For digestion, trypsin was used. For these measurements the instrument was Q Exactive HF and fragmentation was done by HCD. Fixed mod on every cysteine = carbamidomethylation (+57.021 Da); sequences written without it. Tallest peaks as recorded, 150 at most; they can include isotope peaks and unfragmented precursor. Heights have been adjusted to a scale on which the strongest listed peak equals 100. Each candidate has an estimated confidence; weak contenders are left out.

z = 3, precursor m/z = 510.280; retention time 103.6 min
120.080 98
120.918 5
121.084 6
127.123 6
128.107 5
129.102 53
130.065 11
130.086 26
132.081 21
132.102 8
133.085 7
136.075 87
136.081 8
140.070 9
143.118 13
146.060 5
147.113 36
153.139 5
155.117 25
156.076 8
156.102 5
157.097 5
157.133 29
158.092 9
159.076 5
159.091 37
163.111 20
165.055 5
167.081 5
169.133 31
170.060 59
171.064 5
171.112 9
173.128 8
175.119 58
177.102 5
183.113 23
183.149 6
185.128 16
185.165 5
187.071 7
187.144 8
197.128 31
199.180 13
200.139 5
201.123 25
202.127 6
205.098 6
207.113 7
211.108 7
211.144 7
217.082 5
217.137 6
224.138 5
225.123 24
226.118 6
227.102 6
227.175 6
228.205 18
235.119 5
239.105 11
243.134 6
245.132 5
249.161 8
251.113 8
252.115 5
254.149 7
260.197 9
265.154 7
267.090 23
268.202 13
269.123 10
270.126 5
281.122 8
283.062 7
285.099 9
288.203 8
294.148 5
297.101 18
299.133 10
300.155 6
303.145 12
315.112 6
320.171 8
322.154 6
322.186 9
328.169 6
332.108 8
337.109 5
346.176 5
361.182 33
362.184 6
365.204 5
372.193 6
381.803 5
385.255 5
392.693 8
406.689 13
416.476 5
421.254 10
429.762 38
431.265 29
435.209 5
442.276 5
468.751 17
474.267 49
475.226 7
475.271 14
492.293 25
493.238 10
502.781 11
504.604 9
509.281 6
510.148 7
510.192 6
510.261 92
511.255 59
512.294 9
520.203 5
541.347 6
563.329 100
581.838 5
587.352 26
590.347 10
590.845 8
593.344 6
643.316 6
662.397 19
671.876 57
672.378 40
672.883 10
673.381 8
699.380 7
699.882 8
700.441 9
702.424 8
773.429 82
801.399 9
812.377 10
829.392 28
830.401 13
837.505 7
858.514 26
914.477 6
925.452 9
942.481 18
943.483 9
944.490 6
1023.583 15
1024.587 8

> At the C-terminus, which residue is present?
Arginine (R).

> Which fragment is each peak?
175.119 [y1], 361.182 [y3], 474.267 [y4], 587.352 [y5], 700.441 [y6], 1023.583 [y9], 512.294 [y9++], 590.347 [y10++], 671.876 [y11++], 829.392 [b6], 942.481 [b7], 158.092 [y1-NH3], 581.838 [y10-NH3++], 812.377 [b6-NH3], 406.689 [b6-NH3++], 925.452 [b7-NH3], 322.154 [a2], 801.399 [a6], 504.604 [prec-NH3+++], 300.155 [int(LGE)], 136.075 [imm(Y)], 159.091 [imm(W)], 362.184 [y3 isotope], 475.271 [y4 isotope], 590.845 [y10++ isotope], 672.378 [y11++ isotope], 672.883 [y11++ 2nd isotope], 673.381 [y11++ 3rd isotope], 830.401 [b6 isotope], 943.483 [b7 isotope], 944.490 [b7 2nd isotope], 1024.587 [y9 isotope]

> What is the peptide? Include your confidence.
WYRPPELLLGER
Certainty: firm